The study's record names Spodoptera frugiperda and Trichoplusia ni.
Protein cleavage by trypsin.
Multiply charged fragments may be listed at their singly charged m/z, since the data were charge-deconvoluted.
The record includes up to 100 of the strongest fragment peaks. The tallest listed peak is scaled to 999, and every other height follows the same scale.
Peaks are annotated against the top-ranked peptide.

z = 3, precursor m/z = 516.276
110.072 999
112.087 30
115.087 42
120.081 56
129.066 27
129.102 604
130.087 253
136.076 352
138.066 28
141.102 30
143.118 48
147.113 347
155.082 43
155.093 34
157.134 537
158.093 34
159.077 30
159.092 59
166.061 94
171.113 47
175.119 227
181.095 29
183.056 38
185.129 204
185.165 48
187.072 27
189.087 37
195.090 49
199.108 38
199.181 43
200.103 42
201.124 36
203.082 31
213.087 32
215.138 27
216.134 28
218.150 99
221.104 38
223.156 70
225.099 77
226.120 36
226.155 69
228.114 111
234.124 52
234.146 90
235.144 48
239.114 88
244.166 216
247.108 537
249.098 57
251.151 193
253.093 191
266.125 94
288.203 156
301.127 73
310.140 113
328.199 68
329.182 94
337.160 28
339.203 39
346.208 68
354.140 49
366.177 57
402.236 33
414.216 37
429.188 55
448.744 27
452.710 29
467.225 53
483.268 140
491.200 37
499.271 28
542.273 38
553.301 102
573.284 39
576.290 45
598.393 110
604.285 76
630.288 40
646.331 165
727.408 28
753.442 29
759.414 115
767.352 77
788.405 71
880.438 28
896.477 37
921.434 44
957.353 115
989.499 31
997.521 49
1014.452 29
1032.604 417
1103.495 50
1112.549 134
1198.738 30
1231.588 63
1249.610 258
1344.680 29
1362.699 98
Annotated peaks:
110.072 → imm. H
129.102 → y(1)-H2O
130.087 → y(1)-NH3
136.076 → imm. Y
147.113 → y(1)
157.134 → a(2)
185.129 → b(2)
200.103 → internal-QA
201.124 → y(2)-NH3
218.150 → y(2)
221.104 → internal-TH-H2O
223.156 → internal-LH-CO
225.099 → internal-HN(+0.98)-CO
239.114 → internal-TH
251.151 → internal-LH
253.093 → internal-HN(+0.98)
266.125 → internal-HQ
328.199 → y(3)-H2O
329.182 → y(3)-NH3
337.160 → internal-HQA
346.208 → y(3)
354.140 → internal-HN(+0.98)T
366.177 → internal-LHN(+0.98)
414.216 → internal-HLY
429.188 → internal-YHQ
448.744 → y(7) 2+
467.225 → internal-LHN(+0.98)T
483.268 → y(4)
491.200 → internal-HN(+0.98)TH
542.273 → internal-LYHQ
646.331 → y(5)
759.414 → y(6)
788.405 → b(7)
896.477 → y(7)
997.521 → y(8)
1112.549 → y(9)
1231.588 → y(10)-H2O
1249.610 → y(10)
1344.680 → y(11)-H2O
1362.699 → y(11)
Best candidate: ALLHN(+0.98)THLYHQAK - 0.99
Monoisotopic mass: 1545.8052 Da
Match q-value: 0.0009
Order not shown by the fragments: A1-L2